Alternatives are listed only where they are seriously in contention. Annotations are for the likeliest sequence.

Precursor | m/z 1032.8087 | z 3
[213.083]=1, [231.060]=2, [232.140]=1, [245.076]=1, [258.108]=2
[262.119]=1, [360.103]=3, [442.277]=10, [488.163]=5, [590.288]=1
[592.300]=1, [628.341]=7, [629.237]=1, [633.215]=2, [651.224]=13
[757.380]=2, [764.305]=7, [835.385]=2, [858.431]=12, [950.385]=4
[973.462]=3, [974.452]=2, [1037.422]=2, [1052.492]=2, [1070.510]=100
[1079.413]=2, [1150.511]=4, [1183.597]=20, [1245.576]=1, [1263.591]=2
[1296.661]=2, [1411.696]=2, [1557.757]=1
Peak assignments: [(232.140, "y2 +GR"), (442.277, "y4 +PL"), (628.341, "y6 +GE"), (757.380, "y7 +E"), (858.431, "y8 +T"), (973.462, "y9 +D"), (1070.510, "y10 +P"), (1183.597, "y11 +I"), (592.300, "y11 2+"), (1296.661, "y12 +I"), (231.060, "b2 +DD"), (360.103, "b3 +E"), (488.163, "b4 +Q"), (651.224, "b5 +Y"), (764.305, "b6 +I"), (950.385, "b7 +W"), (1079.413, "b8 +E"), (1052.492, "y10-H2O"), (633.215, "b5-H2O"), (245.076, "int(DE)"), (258.108, "int(EQ)"), (262.119, "int(FN)"), (629.237, "int(PDTEGE)")]
ID: DDEQYIWESSAGGTFNIIPDTEGEPLGR
Posterior probability: 99%
Modified residues: none | Chemical formula: C135H198N34O50 | Precursor error: +1.5 ppm | Matched intensity: 92% | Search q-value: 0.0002 | From protein: Histidine kinase/HSP90-like ATPase domain-containing protein (SMACR_04445, A0A8S8ZWW4) | Species: Sordaria macrospora | Cleavage: one end was not made by the enzyme | Order not fixed by the main ion series: S9-N16, G23-E24, P25-L26, G27-R28

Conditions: The analysed material came from Sordaria macrospora. Proteolytic enzyme: trypsin.